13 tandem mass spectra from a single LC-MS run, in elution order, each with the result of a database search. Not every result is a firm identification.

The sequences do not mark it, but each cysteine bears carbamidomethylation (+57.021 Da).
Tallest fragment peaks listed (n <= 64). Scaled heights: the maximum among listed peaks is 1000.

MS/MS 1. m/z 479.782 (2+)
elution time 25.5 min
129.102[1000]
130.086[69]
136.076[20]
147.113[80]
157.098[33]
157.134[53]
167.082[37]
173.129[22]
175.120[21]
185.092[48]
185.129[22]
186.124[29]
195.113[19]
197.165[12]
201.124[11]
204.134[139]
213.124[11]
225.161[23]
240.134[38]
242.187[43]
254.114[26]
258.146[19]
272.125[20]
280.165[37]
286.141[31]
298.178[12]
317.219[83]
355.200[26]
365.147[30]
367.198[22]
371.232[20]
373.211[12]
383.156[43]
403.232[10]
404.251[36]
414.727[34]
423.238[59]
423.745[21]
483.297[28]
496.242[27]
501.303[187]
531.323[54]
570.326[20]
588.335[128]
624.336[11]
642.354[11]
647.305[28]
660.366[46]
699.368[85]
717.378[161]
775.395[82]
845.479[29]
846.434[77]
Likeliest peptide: LKESPSLGK
Est. probability: 0.99
Organism: Treponema denticola
Neutral mass: 957.549 Da
Ion assignments: y(1) 147.113, y(2) 204.134, y(3) 317.219, y(4) 404.251, y(5) 501.303, y(6) 588.335, y(7) 717.378, y(8) 845.479, y(8)²⁺ 423.238, b(2) 242.187, b(3) 371.232, b(6) 642.354, y(1)-H2O 129.102, y(1)-NH3 130.086, y(2)-H2O 186.124, y(5)-H2O 483.297, y(6)-H2O 570.326, y(7)-H2O 699.368, y(8)-NH3²⁺ 414.727, b(2)-NH3 225.161, b(6)-H2O 624.336, SLG-H2O internal 240.134, SPS-H2O internal 254.114, SLG internal 258.146, SPS internal 272.125, PSL-H2O internal 280.165, PSL internal 298.178, PSLG internal 355.200

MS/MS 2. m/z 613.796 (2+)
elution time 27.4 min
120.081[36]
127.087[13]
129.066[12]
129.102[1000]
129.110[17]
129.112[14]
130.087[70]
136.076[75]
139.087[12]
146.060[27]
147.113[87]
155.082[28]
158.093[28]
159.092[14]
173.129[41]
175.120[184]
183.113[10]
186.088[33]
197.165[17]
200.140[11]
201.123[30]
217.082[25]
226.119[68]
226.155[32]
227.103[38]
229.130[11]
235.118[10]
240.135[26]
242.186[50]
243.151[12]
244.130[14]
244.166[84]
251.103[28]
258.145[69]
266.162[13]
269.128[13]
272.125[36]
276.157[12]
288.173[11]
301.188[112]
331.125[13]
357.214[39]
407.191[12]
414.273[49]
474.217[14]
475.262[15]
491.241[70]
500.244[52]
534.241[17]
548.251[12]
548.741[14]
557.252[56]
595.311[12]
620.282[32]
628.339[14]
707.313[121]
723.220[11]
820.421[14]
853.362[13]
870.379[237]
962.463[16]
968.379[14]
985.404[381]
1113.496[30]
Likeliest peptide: IKDYSENMAR
Est. probability: 0.99
Organism: Treponema denticola
Neutral mass: 1225.577 Da
Ion assignments: y(1) 175.120, y(4) 491.241, y(5) 620.282, y(6) 707.313, y(7) 870.379, y(8) 985.404, y(9) 1113.496, y(9)²⁺ 557.252, b(2) 242.186, b(3) 357.214, y(1)-NH3 158.093, y(2)-NH3 229.130, y(4)-NH3 474.217, y(7)-NH3 853.362, y(8)-NH3 968.379, y(9)-H2O²⁺ 548.251, y(9)-NH3²⁺ 548.741, SEN internal 331.125, KDY internal 407.191, R immonium 129.112, Y immonium 136.076

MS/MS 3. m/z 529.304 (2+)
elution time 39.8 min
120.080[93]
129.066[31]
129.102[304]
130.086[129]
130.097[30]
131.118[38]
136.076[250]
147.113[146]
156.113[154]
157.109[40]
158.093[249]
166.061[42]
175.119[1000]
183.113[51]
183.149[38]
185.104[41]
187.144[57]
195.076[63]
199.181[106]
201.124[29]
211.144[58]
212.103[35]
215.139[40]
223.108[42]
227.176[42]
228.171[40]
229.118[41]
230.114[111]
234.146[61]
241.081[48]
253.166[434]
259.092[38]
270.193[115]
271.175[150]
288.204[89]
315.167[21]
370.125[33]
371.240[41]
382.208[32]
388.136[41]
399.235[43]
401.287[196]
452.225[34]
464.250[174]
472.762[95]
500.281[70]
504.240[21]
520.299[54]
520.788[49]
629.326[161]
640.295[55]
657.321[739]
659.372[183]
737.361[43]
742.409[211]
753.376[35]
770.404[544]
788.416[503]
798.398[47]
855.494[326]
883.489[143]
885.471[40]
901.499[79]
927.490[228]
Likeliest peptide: LREEELLR
Est. probability: 0.99
Organism: Treponema denticola
Neutral mass: 1056.593 Da
Ion assignments: y(1) 175.119, y(2) 288.204, y(3) 401.287, y(5) 659.372, y(6) 788.416, y(7)²⁺ 472.762, b(2) 270.193, b(3) 399.235, b(5) 657.321, b(6) 770.404, b(7) 883.489, y(1)-H2O 157.109, y(1)-NH3 158.093, y(2)-NH3 271.175, y(7)-NH3 927.490, y(7)-NH3²⁺ 464.250, b(2)-NH3 253.166, b(3)-NH3 382.208, b(5)-NH3 640.295, b(6)-NH3 753.376, a(3) 371.240, a(5) 629.326, a(6) 742.409, a(7) 855.494, precursor-H2O²⁺ 520.299, precursor-NH3²⁺ 520.788, LL-CO internal 199.181, LL internal 227.176, EE-H2O internal 241.081, EE internal 259.092, EEE-H2O internal 370.125, EEE internal 388.136

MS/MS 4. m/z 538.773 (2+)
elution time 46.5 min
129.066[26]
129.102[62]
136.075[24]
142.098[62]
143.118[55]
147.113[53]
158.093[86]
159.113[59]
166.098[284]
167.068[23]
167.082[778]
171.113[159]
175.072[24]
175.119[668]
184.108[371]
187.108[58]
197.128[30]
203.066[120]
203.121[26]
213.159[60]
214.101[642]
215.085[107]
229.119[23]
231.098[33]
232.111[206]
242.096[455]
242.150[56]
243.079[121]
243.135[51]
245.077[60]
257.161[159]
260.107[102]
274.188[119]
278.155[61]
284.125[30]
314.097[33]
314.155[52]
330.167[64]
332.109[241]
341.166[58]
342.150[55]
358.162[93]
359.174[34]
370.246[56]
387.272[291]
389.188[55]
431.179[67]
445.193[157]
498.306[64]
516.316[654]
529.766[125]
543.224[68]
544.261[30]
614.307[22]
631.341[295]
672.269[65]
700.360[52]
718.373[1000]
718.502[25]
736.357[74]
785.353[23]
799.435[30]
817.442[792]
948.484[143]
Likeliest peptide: QMVSDELVR
Est. probability: 0.99
Organism: Treponema denticola
Neutral mass: 1075.531 Da
Ion assignments: y(1) 175.119, y(2) 274.188, y(3) 387.272, y(4) 516.316, y(5) 631.341, y(6) 718.373, y(7) 817.442, y(8) 948.484, b(2) 260.107, b(3) 359.174, y(1)-NH3 158.093, y(2)-NH3 257.161, y(3)-NH3 370.246, y(4)-H2O 498.306, y(6)-H2O 700.360, y(7)-H2O 799.435, b(2)-H2O 242.096, b(2)-NH3 243.079, b(3)-H2O 341.166, b(3)-NH3 342.150, b(5)-H2O 543.224, b(6)-H2O 672.269, b(7)-H2O 785.353, a(2) 232.111, precursor-H2O²⁺ 529.766, VS-CO internal 159.113, SD-CO internal 175.072, VS internal 187.108, SD internal 203.066, LV internal 213.159, EL internal 243.135, DE internal 245.077, SDE-H2O internal 314.097, SDE internal 332.109, DEL internal 358.162, VSDE internal 431.179, SDEL internal 445.193

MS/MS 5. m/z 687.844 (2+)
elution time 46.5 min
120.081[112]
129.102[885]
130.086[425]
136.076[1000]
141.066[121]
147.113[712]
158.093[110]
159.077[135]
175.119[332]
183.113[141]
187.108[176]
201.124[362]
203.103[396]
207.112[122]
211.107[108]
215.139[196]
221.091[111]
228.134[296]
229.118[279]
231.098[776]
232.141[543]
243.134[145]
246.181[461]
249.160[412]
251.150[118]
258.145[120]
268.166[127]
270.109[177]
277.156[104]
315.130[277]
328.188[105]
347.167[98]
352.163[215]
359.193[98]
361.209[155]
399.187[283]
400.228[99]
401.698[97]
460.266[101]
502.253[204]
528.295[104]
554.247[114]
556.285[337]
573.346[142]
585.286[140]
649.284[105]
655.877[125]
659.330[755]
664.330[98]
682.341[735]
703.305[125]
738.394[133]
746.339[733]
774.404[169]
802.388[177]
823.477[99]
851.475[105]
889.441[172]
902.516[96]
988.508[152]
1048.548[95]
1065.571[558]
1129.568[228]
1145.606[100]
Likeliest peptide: TEVSVIPPEM[Oxidation]EK
Est. probability: 0.90
Organism: Treponema denticola
Neutral mass: 1373.673 Da
Ion assignments: y(1) 147.113, y(5) 649.284, y(6) 746.339, b(2) 231.098, y(1)-H2O 129.102, y(1)-NH3 130.086, y(2)-H2O 258.145, y(3)-CH4SO 359.193, y(5)-CH4SO 585.286, y(6)-CH4SO 682.341, b(4)-H2O 399.187, a(2) 203.103

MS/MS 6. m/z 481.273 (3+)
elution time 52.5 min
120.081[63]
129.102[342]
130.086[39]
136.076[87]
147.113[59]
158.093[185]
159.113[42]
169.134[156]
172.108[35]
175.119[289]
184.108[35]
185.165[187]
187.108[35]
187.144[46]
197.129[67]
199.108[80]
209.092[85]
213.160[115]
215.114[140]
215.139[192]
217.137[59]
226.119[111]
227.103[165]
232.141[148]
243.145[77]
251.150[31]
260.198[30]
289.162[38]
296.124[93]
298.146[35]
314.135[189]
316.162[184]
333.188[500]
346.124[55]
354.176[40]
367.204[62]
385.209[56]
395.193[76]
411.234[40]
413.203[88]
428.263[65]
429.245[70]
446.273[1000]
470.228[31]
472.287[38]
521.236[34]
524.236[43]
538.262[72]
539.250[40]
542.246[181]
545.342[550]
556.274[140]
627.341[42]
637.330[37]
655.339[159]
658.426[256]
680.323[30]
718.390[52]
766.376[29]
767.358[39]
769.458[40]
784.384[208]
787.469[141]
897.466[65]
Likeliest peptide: NKPESVELVLTGR
Est. probability: 0.98
Organism: Treponema denticola
Neutral mass: 1440.797 Da
Ion assignments: y(1) 175.119, y(2) 232.141, y(3) 333.188, y(4) 446.273, y(5) 545.342, y(6) 658.426, y(7) 787.469, b(2) 243.145, b(5) 556.274, b(6) 655.339, b(7) 784.384, b(8) 897.466, y(1)-NH3 158.093, y(2)-NH3 215.114, y(3)-NH3 316.162, y(4)-H2O 428.263, y(4)-NH3 429.245, y(7)-H2O 769.458, b(2)-NH3 226.119, b(5)-H2O 538.262, b(5)-NH3 539.250, b(6)-H2O 637.330, b(7)-H2O 766.376, b(7)-NH3 767.358, SV-CO internal 159.113, LV-CO internal 185.165, SV internal 187.108, LT-CO internal 187.144, LT-H2O internal 197.129, PE-CO internal 199.108, PE-H2O internal 209.092, LV internal 213.160, LT internal 215.139, PE internal 227.103, PES-H2O internal 296.124, PES internal 314.135, PESV internal 413.203, PESVE internal 542.246

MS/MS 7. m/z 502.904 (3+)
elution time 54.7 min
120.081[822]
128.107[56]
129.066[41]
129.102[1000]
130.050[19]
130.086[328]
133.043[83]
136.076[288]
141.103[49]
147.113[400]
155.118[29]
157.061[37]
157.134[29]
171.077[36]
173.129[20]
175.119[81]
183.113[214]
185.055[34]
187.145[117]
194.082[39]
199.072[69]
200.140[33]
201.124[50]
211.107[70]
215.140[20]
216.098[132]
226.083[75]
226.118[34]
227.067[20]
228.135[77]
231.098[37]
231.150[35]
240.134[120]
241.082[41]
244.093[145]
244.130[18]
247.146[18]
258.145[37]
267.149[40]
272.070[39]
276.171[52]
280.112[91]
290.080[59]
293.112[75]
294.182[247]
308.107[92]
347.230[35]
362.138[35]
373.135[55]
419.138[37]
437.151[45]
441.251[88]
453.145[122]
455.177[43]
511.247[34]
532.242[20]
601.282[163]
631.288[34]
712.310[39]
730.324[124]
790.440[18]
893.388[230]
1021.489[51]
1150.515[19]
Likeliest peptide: LNEEKYECFFK
Est. probability: 0.99
Organism: Treponema denticola
Neutral mass: 1505.690 Da
Ion assignments: y(1) 147.113, y(2) 294.182, y(3) 441.251, y(4) 601.282, y(5) 730.324, y(6) 893.388, y(7) 1021.489, y(7)²⁺ 511.247, b(2) 228.135, y(1)-H2O 129.102, y(1)-NH3 130.086, y(2)-H2O 276.171, y(5)-H2O 712.310, y(9)-H2O²⁺ 631.288, b(2)-NH3 211.107, a(2) 200.140, NE-CO internal 216.098, NE-H2O internal 226.083, EK-H2O internal 240.134, NE internal 244.093, EK internal 258.145, EC-H2O internal 272.070, CF-CO internal 280.112, EC internal 290.080, YE internal 293.112, CF internal 308.107, NEE internal 373.135, ECF-H2O internal 419.138, ECF internal 437.151, YEC internal 453.145, CFF internal 455.177, F immonium 120.081, C(cam) immonium 133.043, Y immonium 136.076

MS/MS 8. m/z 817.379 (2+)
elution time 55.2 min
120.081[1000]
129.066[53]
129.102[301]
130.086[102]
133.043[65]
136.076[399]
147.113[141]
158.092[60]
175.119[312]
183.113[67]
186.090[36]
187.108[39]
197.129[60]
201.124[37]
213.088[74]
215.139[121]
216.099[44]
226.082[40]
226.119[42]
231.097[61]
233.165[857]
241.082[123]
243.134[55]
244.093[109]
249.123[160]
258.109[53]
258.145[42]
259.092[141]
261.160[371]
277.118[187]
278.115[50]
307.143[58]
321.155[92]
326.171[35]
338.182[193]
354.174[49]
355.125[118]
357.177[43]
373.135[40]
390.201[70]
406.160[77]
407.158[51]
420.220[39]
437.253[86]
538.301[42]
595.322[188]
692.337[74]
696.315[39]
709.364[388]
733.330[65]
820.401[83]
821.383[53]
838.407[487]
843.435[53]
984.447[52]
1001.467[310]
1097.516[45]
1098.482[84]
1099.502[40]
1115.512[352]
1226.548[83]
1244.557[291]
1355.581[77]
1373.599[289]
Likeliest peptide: LFEENYENGTVYR
Est. probability: 0.99
Organism: Treponema denticola
Neutral mass: 1632.743 Da
Ion assignments: y(1) 175.119, y(2) 338.182, y(3) 437.253, y(4) 538.301, y(5) 595.322, y(6) 709.364, y(7) 838.407, y(8) 1001.467, y(9) 1115.512, y(10) 1244.557, y(11) 1373.599, b(2) 261.160, b(3) 390.201, y(1)-NH3 158.092, y(2)-NH3 321.155, y(3)-NH3 420.220, y(6)-NH3 692.337, y(7)-H2O 820.401, y(7)-NH3 821.383, y(8)-NH3 984.447, y(9)-NH3 1098.482, y(10)-H2O 1226.548, y(11)-H2O 1355.581, a(2) 233.165, TV-H2O internal 183.113, TV internal 201.124, EN-CO internal 216.099, EN-H2O internal 226.082, EE-CO internal 231.097, EE-H2O internal 241.082, EN internal 244.093, FE-CO internal 249.123, GTV internal 258.145, EE internal 259.092, FE internal 277.118, NY internal 278.115, EEN-H2O internal 355.125, EEN internal 373.135, FEE internal 406.160, ENY internal 407.158, F immonium 120.081, Y immonium 136.076

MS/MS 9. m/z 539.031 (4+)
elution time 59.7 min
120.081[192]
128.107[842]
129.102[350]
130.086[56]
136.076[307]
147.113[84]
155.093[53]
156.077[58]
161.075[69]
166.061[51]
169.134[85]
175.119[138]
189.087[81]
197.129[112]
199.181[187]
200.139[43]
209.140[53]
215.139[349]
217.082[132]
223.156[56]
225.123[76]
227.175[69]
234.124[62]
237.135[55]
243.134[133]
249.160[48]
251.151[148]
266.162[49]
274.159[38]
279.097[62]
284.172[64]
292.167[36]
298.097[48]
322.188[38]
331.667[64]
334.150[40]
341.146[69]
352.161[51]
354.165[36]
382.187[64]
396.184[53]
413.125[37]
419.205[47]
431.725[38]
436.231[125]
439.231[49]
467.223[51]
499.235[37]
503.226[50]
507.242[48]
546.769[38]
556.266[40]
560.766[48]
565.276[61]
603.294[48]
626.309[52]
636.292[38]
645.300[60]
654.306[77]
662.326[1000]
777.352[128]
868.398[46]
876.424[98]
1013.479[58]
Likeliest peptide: ILELYDYKEVNGIM[Oxidation]TAHK
Est. probability: 0.60
Neutral mass: 2152.095 Da
Ion assignments: y(1) 147.113, y(2) 284.172, y(5) 603.294, b(2) 227.175, y(1)-H2O 129.102, y(1)-NH3 130.086, y(2)-H2O 266.162, y(4)-NH3 439.231, a(2) 199.181, Y immonium 136.076

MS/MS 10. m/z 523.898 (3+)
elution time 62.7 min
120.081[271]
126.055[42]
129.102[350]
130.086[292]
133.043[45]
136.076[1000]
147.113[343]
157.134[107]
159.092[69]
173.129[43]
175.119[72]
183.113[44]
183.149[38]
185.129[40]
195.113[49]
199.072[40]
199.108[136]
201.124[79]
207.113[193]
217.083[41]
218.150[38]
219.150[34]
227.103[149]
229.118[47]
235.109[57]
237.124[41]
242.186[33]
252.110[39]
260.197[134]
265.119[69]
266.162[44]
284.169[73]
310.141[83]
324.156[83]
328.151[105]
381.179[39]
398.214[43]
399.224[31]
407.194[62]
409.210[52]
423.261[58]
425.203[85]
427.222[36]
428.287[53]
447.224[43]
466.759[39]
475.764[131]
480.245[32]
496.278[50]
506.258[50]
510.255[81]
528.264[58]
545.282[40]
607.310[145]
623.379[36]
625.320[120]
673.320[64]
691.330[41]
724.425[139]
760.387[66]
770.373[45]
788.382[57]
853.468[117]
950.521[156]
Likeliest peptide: YALDTDCWFNHK
Est. probability: 0.90
Organism: Treponema denticola
Neutral mass: 1568.672 Da
Ion assignments: y(1) 147.113, y(2) 284.169, y(3) 398.214, y(4) 545.282, b(2) 235.109, y(1)-H2O 129.102, y(1)-NH3 130.086, y(2)-H2O 266.162, y(4)-NH3 528.264, a(2) 207.113, F immonium 120.081, C(cam) immonium 133.043, Y immonium 136.076, W immonium 159.092

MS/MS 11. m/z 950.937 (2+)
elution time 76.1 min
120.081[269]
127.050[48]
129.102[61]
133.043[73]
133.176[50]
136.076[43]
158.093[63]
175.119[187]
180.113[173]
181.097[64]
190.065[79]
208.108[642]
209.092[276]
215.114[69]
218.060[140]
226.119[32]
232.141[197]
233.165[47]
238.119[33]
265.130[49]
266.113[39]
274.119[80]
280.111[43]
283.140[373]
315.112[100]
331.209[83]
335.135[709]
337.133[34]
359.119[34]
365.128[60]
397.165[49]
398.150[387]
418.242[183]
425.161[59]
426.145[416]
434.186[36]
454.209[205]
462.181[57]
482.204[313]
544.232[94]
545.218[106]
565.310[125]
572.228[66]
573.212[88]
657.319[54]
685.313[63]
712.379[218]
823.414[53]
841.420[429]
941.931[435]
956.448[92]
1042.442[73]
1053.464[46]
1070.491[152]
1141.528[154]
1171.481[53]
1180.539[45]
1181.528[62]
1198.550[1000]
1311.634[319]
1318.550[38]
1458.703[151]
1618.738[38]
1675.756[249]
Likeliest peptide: QPGCFIGANDEFFSVGR
Est. probability: 0.99
Organism: Treponema denticola
Neutral mass: 1899.859 Da
Ion assignments: y(1) 175.119, y(2) 232.141, y(3) 331.209, y(4) 418.242, y(5) 565.310, y(6) 712.379, y(7) 841.420, y(8) 956.448, y(9) 1070.491, y(10) 1141.528, y(11) 1198.550, y(12) 1311.634, y(13) 1458.703, y(14) 1618.738, y(15) 1675.756, b(2) 226.119, b(3) 283.140, y(1)-NH3 158.093, y(2)-NH3 215.114, y(7)-H2O 823.414, y(9)-NH3 1053.464, y(11)-H2O 1180.539, y(11)-NH3 1181.528, b(2)-H2O 208.108, b(2)-NH3 209.092, b(3)-H2O 265.130, b(3)-NH3 266.113, b(4)-H2O 425.161, b(4)-NH3 426.145, b(5)-H2O 572.228, b(5)-NH3 573.212, b(6)-H2O 685.313, b(10)-H2O 1042.442, b(11)-H2O 1171.481, b(12)-H2O 1318.550, precursor-H2O²⁺ 941.931, GC-CO internal 190.065, GC internal 218.060, PGC internal 315.112, NDE internal 359.119, GCF internal 365.128, PGCF internal 462.181, F immonium 120.081, C(cam) immonium 133.043

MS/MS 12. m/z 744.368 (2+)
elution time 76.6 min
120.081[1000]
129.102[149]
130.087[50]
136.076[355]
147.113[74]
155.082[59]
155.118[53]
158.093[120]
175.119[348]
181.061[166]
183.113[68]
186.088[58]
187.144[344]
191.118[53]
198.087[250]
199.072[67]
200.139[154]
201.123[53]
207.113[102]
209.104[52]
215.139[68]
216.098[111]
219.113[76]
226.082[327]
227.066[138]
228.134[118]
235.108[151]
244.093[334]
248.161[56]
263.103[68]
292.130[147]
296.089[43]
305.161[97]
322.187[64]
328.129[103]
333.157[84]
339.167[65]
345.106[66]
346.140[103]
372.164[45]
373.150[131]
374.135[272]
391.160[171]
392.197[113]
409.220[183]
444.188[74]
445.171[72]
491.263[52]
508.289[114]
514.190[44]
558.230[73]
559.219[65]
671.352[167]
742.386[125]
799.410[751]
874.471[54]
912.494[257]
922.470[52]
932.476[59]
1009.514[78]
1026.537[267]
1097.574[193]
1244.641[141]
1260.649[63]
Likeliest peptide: QDFANLGAYVSFR
Est. probability: 0.99
Organism: Treponema denticola
Neutral mass: 1486.721 Da
Ion assignments: y(1) 175.119, y(2) 322.187, y(3) 409.220, y(4) 508.289, y(5) 671.352, y(6) 742.386, y(7) 799.410, y(8) 912.494, y(9) 1026.537, y(10) 1097.574, y(11) 1244.641, b(2) 244.093, b(3) 391.160, y(1)-NH3 158.093, y(2)-NH3 305.161, y(3)-NH3 392.197, y(4)-NH3 491.263, y(9)-NH3 1009.514, b(2)-H2O 226.082, b(2)-NH3 227.066, b(3)-H2O 373.150, b(3)-NH3 374.135, b(4)-H2O 444.188, b(4)-NH3 445.171, b(5)-H2O 558.230, b(5)-NH3 559.219, a(2) 216.098, AN internal 186.088, FA-CO internal 191.118, NL-CO internal 200.139, AY-CO internal 207.113, FA internal 219.113, NL internal 228.134, AY internal 235.108, DF internal 263.103, GAY internal 292.130, FAN internal 333.157, F immonium 120.081, Y immonium 136.076

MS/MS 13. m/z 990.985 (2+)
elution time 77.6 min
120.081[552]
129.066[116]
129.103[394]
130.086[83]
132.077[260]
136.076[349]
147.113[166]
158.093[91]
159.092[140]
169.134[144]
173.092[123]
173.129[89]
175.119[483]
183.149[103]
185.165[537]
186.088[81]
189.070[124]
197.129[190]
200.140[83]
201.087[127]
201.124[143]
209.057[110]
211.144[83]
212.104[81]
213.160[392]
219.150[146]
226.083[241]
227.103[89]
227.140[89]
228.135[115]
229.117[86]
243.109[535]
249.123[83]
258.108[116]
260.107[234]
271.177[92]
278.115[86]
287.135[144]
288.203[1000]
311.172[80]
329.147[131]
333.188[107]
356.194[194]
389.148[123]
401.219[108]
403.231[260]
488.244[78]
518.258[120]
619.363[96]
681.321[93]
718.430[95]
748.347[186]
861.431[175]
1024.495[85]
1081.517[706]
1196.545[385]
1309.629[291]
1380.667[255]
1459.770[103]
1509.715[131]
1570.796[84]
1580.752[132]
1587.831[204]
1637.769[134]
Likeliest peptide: VIMGAEALDGYLTEDDLR
Est. probability: 0.99
Organism: Treponema denticola
Neutral mass: 1979.955 Da
Ion assignments: y(1) 175.119, y(2) 288.203, y(3) 403.231, y(4) 518.258, y(6) 748.347, y(7) 861.431, y(8) 1024.495, y(9) 1081.517, y(10) 1196.545, y(11) 1309.629, y(12) 1380.667, y(13) 1509.715, y(14) 1580.752, y(15) 1637.769, b(2) 213.160, b(4) 401.219, y(1)-NH3 158.093, y(2)-NH3 271.177, a(2) 185.165, GA internal 129.066, AE-CO internal 173.092, MG internal 189.070, AE internal 201.087, LD-CO internal 201.124, LD internal 229.117, GAE internal 258.108, MGA internal 260.107, GAEA internal 329.147, MGAE internal 389.148, Y immonium 136.076

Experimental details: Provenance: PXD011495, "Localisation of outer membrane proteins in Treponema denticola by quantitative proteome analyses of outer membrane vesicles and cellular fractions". Sample origin: Treponema denticola ATCC 35405. Sample details: strain: ATCC 35405. Protein digestion was performed with trypsin. How were the spectra acquired? On Q Exactive, using HCD.